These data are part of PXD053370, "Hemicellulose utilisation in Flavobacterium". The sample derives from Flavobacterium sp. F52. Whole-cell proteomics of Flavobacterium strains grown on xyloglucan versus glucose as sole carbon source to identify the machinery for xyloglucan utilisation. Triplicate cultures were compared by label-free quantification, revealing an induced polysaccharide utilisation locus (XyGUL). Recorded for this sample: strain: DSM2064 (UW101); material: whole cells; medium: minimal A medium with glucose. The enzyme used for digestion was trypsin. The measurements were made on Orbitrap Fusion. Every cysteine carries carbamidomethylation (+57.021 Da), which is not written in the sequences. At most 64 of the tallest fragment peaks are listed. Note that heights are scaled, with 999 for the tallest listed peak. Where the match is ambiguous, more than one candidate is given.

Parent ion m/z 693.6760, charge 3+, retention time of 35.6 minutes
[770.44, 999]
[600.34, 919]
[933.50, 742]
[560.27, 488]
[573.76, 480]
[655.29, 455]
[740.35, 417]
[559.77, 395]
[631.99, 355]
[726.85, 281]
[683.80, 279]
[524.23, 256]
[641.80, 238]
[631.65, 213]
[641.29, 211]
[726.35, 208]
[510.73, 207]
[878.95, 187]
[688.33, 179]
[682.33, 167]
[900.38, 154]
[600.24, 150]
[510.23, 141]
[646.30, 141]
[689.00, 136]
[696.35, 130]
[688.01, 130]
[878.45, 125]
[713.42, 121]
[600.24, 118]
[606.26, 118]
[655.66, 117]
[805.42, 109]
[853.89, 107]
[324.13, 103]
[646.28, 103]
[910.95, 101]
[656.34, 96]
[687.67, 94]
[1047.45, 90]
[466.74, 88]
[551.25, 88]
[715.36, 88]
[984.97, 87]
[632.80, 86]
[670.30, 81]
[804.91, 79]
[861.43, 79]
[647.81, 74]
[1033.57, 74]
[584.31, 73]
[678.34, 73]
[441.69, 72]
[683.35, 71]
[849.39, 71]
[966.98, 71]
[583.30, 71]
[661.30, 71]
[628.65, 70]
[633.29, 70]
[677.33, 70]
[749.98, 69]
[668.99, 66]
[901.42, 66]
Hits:
- DAHFEGKDFVYGLPEINK - 99%
Mods: none
Precursor error: -2.3 ppm
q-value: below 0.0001
Protein match: N-acetyl-gamma-glutamyl-phosphate reductase (argC, A0A444VZZ2)
Measured neutral mass: 2078.006 Da
Order taken from the database: D1-A2, G6-D8, P14-K18
What each peak is: y5 600.34 | y6 +L 713.42 | y7 +G 770.44 | y8 +Y 933.50 | y14^2+ 804.91 | y15^2+ +F 878.45 | y16^3+ +H 631.65 | b3 +DAH 324.13 | b5 +FE 600.24 | b8 +GKD 900.38 | b9 +F 1047.45 | b9^2+ 524.23 | b10^2+ +V 573.76 | b11^2+ +Y 655.29 | b12^2+ +G 683.80 | b13^2+ +L 740.35 | y5-NH3 583.30 | b8-H2O^2+ 441.69 | b11-H2O^2+ 646.30 | b16-NH3^2+ 901.42 | p-H2O^3+ 687.67 | p-NH3^3+ 688.01 | y16^3+ isotope 631.99 | y14^2+ isotope 805.42 | y15^2+ isotope 878.95